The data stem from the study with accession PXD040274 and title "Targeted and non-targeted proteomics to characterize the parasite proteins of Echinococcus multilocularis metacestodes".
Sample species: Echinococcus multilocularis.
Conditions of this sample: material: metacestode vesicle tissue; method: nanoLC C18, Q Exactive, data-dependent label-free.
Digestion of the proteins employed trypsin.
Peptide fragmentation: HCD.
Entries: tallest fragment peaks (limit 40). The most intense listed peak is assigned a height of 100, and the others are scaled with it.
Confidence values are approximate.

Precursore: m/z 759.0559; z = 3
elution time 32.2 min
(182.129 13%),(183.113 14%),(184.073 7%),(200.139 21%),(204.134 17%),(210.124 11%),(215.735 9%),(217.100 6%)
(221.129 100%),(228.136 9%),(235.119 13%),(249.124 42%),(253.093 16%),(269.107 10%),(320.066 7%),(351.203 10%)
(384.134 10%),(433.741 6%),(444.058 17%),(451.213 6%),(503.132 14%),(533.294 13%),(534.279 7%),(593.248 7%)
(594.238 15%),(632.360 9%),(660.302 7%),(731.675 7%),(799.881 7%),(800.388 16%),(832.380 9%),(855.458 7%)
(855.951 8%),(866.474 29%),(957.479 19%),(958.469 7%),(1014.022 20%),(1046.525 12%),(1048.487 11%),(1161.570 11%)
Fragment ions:
217.100: int IC
221.129: a2
235.119: int PH
249.124: b2
433.741: y8++
533.294: y5
632.360: y6
855.458: y15++
866.474: y8
957.479: y17++
1014.022: y18++
Possible identities: {"TFICTPDRFQTVPHVAESVK": "probable"}
Mods: none
Precursor error: -0.4 ppm
Bonds covered: 6 of 19
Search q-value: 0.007
Order taken from the database: T1-F2, C4-T5, P6-V12, P13-H14, A16-K20